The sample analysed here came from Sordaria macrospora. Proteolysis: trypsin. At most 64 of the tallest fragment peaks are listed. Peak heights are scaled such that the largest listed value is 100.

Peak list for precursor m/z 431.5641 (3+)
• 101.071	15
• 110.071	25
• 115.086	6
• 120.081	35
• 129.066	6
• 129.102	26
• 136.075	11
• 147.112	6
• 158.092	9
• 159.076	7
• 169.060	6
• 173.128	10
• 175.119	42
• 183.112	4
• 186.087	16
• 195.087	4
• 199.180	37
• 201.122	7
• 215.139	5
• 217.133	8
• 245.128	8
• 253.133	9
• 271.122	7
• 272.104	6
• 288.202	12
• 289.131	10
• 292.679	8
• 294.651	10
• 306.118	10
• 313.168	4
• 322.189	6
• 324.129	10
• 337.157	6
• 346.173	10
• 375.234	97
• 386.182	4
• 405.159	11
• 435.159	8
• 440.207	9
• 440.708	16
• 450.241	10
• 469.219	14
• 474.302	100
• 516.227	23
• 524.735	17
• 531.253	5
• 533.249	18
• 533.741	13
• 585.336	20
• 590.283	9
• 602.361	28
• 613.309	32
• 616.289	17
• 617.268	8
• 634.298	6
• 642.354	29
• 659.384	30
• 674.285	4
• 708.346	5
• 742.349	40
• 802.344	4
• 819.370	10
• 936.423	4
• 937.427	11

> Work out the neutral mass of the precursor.
Applying (m/z − 1.00728) × 3 yields 1291.670 Da.

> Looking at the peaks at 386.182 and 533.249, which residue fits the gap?
The spacing comes out at 147.067. That corresponds to phenylalanine (F), residue mass 147.068.

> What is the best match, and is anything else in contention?
KC[+57.0215]PFTGQVSIR
Reliability: high, 99%
Other possibilities: none

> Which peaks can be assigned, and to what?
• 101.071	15 imm. Q
• 110.071	25 unknown
• 115.086	6 unknown
• 120.081	35 imm. F
• 129.066	6 unknown
• 129.102	26 unknown
• 136.075	11 unknown
• 147.112	6 unknown
• 158.092	9 y1-17
• 159.076	7 int TG
• 169.060	6 unknown
• 173.128	10 int SI-28
• 175.119	42 y1
• 183.112	4 int SI-18
• 186.087	16 int GQ
• 195.087	4 unknown
• 199.180	37 unknown
• 201.122	7 int SI
• 215.139	5 unknown
• 217.133	8 int PF-28
• 245.128	8 int PF
• 253.133	9 unknown
• 271.122	7 b2-18
• 272.104	6 b2-17
• 288.202	12 y2
• 289.131	10 b2
• 292.679	8 y5-18^2
• 294.651	10 unknown
• 306.118	10 unknown
• 313.168	4 unknown
• 322.189	6 unknown
• 324.129	10 unknown
• 337.157	6 b6-18^2
• 346.173	10 int PFT
• 375.234	97 y3
• 386.182	4 b3
• 405.159	11 int C[+57.0215]PF
• 435.159	8 unknown
• 440.207	9 unknown
• 440.708	16 unknown
• 450.241	10 unknown
• 469.219	14 unknown
• 474.302	100 y4
• 516.227	23 b4-17
• 524.735	17 unknown
• 531.253	5 int PFTGQ
• 533.249	18 b4
• 533.741	13 unknown
• 585.336	20 y5-17
• 590.283	9 unknown
• 602.361	28 y5
• 613.309	32 unknown
• 616.289	17 b5-18
• 617.268	8 b5-17
• 634.298	6 b5
• 642.354	29 y6-17
• 659.384	30 y6
• 674.285	4 b6-17
• 708.346	5 unknown
• 742.349	40 unknown
• 802.344	4 b7-17
• 819.370	10 b7
• 936.423	4 unknown
• 937.427	11 unknown

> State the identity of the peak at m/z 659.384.
m/z 659.384 is due to y6, that is, the last 6 residues (GQVSIR), charge 1+.

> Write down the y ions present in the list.
y1, y2, y3, y4, y5 and y6.

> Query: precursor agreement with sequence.
Theoretical m/z 431.5642; mass error -0.2 ppm.

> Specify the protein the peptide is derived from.
Small ribosomal subunit protein uS17 N-terminal domain-containing protein (SMACR_02834, A0A8S8ZVD6), residues 62 to 72.